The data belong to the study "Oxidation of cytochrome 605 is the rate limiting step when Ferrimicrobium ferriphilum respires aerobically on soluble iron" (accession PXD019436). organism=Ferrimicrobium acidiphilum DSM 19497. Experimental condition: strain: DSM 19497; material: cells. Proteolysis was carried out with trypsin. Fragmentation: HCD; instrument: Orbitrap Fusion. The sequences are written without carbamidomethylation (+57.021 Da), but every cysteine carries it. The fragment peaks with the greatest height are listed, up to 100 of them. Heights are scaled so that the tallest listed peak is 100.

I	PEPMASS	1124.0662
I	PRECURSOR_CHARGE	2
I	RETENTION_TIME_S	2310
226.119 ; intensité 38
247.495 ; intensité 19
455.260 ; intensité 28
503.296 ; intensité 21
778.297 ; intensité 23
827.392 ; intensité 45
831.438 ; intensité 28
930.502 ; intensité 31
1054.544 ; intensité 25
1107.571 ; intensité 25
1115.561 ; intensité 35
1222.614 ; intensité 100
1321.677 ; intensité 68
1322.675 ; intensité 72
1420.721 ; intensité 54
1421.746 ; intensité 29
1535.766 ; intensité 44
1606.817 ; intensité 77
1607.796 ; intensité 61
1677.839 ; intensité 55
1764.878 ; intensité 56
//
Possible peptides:
  PQSGLSAADVVYEVQAEGGITR, probability 99%
Elemental formula: C96H155N27O35
Error: -0.0 ppm
Bond coverage: 11 of 21
Protein: Putative lipoprotein YerB (yerB, A0A0D8FX20)
Taxon: Ferrimicrobium acidiphilum
Neutral mass: 2246.118 Da
Order taken from the database: P1-Q2, S3-L5, Y12-E13, Q15-E17, G18-R22
What each peak is: 1222.61 [y11] | 1606.82 [y15] | 1322.68 [y12 iso1] | 1321.68 [y12] | 1764.88 [y17] | 1677.84 [y16] | 1420.72 [y13] | 827.39 [b9] | 1535.77 [y14] | 226.12 [b2] | 1115.56 [p-NH3^2] | 930.50 [y9] | 831.44 [y8] | 503.30 [y5]